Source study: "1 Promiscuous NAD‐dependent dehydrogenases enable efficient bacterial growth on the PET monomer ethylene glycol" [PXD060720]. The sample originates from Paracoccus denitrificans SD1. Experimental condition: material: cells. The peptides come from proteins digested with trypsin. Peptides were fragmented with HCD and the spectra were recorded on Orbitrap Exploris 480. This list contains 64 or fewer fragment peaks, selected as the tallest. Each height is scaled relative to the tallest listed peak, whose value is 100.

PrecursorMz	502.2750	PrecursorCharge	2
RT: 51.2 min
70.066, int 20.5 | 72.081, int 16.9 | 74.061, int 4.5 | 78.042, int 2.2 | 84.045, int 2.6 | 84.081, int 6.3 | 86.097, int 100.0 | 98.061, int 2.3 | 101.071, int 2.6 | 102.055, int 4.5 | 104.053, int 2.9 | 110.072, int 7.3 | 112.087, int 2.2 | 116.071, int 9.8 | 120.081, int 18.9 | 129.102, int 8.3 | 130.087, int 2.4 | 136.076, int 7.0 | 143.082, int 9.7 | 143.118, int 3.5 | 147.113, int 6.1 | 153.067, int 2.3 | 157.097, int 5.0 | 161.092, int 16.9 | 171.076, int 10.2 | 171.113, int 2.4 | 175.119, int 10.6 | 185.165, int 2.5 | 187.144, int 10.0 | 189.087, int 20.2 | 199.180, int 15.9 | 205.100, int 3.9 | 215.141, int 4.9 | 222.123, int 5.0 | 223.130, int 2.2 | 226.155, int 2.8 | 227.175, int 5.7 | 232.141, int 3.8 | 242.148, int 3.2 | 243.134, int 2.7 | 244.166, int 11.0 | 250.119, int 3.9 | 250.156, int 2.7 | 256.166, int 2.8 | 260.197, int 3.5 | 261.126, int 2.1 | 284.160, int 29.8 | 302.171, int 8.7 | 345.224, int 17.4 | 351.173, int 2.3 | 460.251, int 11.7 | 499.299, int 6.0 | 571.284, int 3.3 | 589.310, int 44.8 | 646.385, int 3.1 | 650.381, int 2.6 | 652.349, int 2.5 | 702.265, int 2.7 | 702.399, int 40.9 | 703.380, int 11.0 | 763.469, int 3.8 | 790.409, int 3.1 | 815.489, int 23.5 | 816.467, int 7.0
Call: STLIEDLGR
Probability: 99%
Chemical formula: C42H74N12O16
Calculated mass: 1002.5346 Da
Intensity explained: 40%
Protein: Two component transcriptional regulator, winged helix family (Pden_2600, A1B593)
Taxon: Paracoccus denitrificans
Order taken from the database: S1-T2, I4-E5
Peaks accounted for:
- T immonium, 74.061
- E-H2O immonium, 84.045
- L/I immonium, 86.097
- E immonium, 102.055
- R-NH3 immonium, 112.087
- a2, 161.092
- b2-H2O, 171.076
- y1, 175.119
- b2, 189.087
- y2, 232.141
- b3-H2O, 284.160
- b3, 302.171
- y3, 345.224
- y4, 460.251
- y5-H2O, 571.284